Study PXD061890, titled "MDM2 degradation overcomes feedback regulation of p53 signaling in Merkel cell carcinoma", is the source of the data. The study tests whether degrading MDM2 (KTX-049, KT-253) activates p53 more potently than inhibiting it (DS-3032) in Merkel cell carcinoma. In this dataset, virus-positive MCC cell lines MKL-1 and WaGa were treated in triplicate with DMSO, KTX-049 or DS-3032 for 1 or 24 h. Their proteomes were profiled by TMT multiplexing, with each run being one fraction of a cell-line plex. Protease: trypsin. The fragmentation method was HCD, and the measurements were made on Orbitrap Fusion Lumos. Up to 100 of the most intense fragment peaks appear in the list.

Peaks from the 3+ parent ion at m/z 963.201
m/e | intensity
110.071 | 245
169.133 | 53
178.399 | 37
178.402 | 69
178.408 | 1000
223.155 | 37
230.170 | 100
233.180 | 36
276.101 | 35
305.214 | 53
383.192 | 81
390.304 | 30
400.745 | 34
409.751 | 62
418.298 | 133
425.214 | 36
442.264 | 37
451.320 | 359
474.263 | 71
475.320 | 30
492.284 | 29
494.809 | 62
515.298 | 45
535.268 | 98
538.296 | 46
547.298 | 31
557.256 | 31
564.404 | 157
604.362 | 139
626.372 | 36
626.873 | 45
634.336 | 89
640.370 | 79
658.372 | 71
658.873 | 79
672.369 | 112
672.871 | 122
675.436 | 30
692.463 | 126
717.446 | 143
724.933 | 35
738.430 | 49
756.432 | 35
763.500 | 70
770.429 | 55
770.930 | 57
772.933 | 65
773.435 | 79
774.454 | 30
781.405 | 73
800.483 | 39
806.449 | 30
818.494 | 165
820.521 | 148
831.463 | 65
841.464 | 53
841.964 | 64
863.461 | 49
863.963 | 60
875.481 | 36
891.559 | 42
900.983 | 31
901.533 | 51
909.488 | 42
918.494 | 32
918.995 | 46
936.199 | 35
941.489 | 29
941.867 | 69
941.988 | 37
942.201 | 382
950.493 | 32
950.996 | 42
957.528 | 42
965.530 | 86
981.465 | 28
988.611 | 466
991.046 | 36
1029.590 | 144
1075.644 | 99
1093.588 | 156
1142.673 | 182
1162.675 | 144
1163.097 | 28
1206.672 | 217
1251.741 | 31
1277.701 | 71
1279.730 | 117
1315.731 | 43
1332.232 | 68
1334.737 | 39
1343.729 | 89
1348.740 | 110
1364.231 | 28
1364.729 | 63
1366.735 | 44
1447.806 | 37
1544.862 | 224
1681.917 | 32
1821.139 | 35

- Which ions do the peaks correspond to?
  m/z 451.320: y1
m/z 564.404: y2
m/z 692.463: y3
m/z 763.500: y4
m/z 820.521: y5
m/z 891.559: y6
m/z 988.611: y7
m/z 494.809: y7++
m/z 1075.644: y8
m/z 1162.675: y9
m/z 1277.701: y10
m/z 1348.740: y11
m/z 1447.806: y12
m/z 1544.862: y13
m/z 772.933: y13++
m/z 1681.917: y14
m/z 841.464: y14++
m/z 418.298: b1
m/z 475.320: b2
m/z 604.362: b3
m/z 717.446: b4
m/z 818.494: b5
m/z 965.530: b6
m/z 1093.588: b7
m/z 1206.672: b8
m/z 1343.729: b9
m/z 672.369: b9++
m/z 770.429: b11++
m/z 863.461: b13++
m/z 950.493: b15++
m/z 675.436: y3-NH3
m/z 800.483: b5-H2O
m/z 901.533: b6-CH4SO
m/z 1029.590: b7-CH4SO
m/z 1142.673: b8-CH4SO
m/z 1279.730: b9-CH4SO
m/z 941.489: b15-H2O++
m/z 941.988: b15-NH3++
m/z 390.304: a1
m/z 1315.731: a9
m/z 941.867: precursor-CH4SO+++
m/z 957.528: precursor-NH3+++
m/z 276.101: int M[Oxidation]Q
m/z 383.192: int PVAD
m/z 425.214: int PAGAQ
m/z 538.296: int PAGAQI
m/z 557.256: int PVADSS
m/z 110.071: immonium H
m/z 305.214: cleaved tag
m/z 672.871: b9++ iso1
m/z 770.930: b11++ iso1
m/z 773.435: y13++ iso1
m/z 841.964: y14++ iso1
m/z 863.963: b13++ iso1
m/z 950.996: b15++ iso1

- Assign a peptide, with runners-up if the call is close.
  [TMTpro]-LGELTM[Oxidation]QLHPVADSSPAGAQIK[TMTpro] (prob. 0.99)

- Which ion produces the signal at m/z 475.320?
  The peak at m/z 475.320 is b2: the first 2 residues (LG), charge 1+.

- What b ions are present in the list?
  b1, b2, b3, b4, b5, b6, b7, b8, b9, b11, b13 and b15.